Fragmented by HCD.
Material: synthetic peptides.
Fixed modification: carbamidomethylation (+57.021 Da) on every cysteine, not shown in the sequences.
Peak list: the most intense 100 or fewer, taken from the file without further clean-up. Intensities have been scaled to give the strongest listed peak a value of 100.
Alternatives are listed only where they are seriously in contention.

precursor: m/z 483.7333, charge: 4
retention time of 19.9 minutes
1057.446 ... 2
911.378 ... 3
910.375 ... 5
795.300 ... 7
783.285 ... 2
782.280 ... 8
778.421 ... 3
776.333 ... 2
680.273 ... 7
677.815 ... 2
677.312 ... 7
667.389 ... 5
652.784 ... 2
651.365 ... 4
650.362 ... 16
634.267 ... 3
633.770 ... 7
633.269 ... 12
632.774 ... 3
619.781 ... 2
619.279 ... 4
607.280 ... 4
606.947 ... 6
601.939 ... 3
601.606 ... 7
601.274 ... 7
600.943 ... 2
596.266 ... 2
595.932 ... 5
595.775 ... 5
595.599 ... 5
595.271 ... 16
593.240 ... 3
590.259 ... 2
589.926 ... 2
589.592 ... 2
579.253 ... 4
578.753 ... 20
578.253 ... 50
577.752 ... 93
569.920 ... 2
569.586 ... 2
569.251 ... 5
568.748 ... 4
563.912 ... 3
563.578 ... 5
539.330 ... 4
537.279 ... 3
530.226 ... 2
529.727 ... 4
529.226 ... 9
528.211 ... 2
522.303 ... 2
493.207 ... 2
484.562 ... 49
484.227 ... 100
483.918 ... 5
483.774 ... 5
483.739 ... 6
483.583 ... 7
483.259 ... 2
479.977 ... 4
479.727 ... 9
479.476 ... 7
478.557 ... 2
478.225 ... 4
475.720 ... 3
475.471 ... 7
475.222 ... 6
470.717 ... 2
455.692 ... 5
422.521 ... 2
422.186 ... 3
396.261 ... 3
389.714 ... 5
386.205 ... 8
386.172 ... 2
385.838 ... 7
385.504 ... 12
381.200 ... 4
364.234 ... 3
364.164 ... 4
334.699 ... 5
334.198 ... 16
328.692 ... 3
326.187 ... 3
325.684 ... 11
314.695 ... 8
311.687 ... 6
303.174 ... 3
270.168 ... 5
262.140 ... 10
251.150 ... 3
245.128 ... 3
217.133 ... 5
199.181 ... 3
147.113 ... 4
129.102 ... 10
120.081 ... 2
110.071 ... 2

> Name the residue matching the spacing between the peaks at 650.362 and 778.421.
The separation is 128.059, consistent with glutamine (Q) at residue mass 128.059.

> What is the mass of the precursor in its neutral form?
In daltons, 1930.904, from (m/z − 1.00728) × 4.

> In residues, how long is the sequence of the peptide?
A total of 16 residues.

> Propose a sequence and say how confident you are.
- IIHTGQQPFKCEECGK - 99%

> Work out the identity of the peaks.
| m/z | ion |
|---|---|
| 110.071 | immonium H |
| 120.081 | immonium F |
| 129.102 | y1-18 |
| 147.113 | y1 |
| 199.181 | a2 |
| 217.133 | internal-PF-28 |
| 245.128 | internal-PF |
| 251.150 | internal-IH |
| 325.684 | b6^2+ |
| 326.187 | b6^2+ M+1 |
| 364.164 | y3 |
| 364.234 | b3 |
| 381.200 | b7-17^2+ |
| 385.504 | y9^3+ |
| 385.838 | y9^3+ M+1 |
| 386.172 | y9^3+ M+2 |
| 389.714 | b7^2+ |
| 455.692 | y7^2+ |
| 479.476 | prec-17^4+ |
| 479.727 | prec-17^4+ M+1 |
| 479.977 | prec-17^4+ M+2 |
| 493.207 | y4 |
| 522.303 | b5 |
| 529.226 | y8^2+ |
| 529.727 | y8^2+ M+1 |
| 530.226 | y8^2+ M+2 |
| 568.748 | y9-18^2+ |
| 569.251 | y14^3+ |
| 569.586 | y14^3+ M+1 |
| 569.920 | y14^3+ M+2 |
| 577.752 | y9^2+ |
| 578.253 | y9^2+ M+1 |
| 578.753 | y9^2+ M+2 |
| 579.253 | y9^2+ M+3 |
| 606.947 | y15^3+ |
| 607.280 | y15^3+ M+1 |
| 632.774 | y10-18^2+ |
| 633.269 | y10-17^2+ |
| 633.770 | y10-17^2+ M+1 |
| 634.267 | y10-17^2+ M+2 |
| 650.362 | b6 |
| 651.365 | b6 M+1 |
| 776.333 | y13-17^2+ |
| 778.421 | b7 |
| 782.280 | y6 |
| 783.285 | y6 M+1 |
| 910.375 | y7 |
| 911.378 | y7 M+1 |
| 1057.446 | y8 |

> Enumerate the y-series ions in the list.
y1, y3, y4, y6, y7, y8, y9, y14 and y15.